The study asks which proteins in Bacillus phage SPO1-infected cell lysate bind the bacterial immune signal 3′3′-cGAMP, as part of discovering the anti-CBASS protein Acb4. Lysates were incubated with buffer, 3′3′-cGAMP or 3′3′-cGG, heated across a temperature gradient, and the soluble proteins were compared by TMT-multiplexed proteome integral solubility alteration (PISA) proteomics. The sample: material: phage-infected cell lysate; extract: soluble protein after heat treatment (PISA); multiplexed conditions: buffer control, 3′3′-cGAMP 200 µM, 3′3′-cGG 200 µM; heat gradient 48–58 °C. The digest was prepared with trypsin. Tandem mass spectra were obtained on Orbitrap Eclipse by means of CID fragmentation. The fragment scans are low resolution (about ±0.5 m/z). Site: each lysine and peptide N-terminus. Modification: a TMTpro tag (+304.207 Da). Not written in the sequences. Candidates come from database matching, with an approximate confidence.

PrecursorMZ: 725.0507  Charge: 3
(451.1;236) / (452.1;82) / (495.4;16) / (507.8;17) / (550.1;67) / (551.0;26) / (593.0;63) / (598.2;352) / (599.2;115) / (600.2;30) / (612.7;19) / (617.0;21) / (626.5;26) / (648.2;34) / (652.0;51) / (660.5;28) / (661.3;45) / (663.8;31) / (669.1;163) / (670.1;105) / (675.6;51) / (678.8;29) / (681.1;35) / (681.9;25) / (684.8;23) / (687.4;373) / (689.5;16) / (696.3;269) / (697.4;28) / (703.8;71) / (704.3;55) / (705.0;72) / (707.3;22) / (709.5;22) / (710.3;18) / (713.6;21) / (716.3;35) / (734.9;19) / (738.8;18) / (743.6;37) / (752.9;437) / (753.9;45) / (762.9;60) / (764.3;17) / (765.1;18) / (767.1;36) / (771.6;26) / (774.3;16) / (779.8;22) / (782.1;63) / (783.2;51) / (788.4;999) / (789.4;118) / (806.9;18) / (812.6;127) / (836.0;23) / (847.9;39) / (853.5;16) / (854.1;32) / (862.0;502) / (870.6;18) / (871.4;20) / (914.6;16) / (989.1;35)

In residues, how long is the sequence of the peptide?
14 residues in total.

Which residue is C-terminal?
Lysine, i.e. K.

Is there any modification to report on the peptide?
None.

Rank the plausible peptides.
HSSDEEPFSALAFK
Reliability: 99%

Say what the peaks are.
- 451.1: y1
- 452.1: y1 iso1
- 598.2: y2
- 599.2: y2 iso1
- 669.1: y3
- 696.3: b10(2+)
- 752.9: b11(2+)
- 788.4: b12(2+)
- 862.0: b13(2+)

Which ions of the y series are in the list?
y1, y2 and y3.